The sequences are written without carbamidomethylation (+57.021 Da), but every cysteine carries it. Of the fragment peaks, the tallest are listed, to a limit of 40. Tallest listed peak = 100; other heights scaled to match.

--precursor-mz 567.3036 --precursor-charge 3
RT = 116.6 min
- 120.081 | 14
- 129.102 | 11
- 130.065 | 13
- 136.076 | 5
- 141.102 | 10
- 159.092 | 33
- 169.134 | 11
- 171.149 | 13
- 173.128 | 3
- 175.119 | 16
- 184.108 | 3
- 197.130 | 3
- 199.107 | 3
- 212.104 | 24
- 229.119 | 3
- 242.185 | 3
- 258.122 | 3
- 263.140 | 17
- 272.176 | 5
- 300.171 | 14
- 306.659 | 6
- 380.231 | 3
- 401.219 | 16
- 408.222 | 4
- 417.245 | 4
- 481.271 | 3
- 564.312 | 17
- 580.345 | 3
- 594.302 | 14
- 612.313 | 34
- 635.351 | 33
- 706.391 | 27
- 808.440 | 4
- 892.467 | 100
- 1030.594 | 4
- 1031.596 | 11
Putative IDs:
* IWTPNPVWAAFIER, confident
Mods: none
Molecular formula: C83H118N20O19
Mass error: +0.4 ppm
Explained intensity: 78%
Bonds covered: 9 of 13
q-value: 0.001
Protein match: DSP-PTPase phosphatase fused to NAD+ Kinase domain-containing protein (F7D13_05085, A0ABX6EF94)
Stretches of unproven order: I1-W2, P4-N5, P6-V7, I12-E13
Annotated peaks:
m/z 892.467: y7
m/z 612.313: b5
m/z 159.092: immonium W
m/z 635.351: y5
m/z 706.391: y6
m/z 212.104: internal PN
m/z 564.312: y4
m/z 401.219: b3
m/z 175.119: y1
m/z 300.171: b2
m/z 120.081: immonium F
m/z 594.302: b5-H2O
m/z 169.134: internal PV-CO
m/z 272.176: a2
m/z 408.222: internal PNPV
m/z 417.245: y3
m/z 808.440: b7
m/z 184.108: internal PN-CO
m/z 199.107: internal TP
m/z 258.122: internal WA
m/z 197.130: internal PV

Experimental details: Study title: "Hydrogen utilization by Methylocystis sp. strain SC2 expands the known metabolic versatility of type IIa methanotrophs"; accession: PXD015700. This one is from Methylocystis hydrogenophila. Sample conditions: strain: SC2; material: cells. The sample was digested using trypsin. Which instrument? Q Exactive.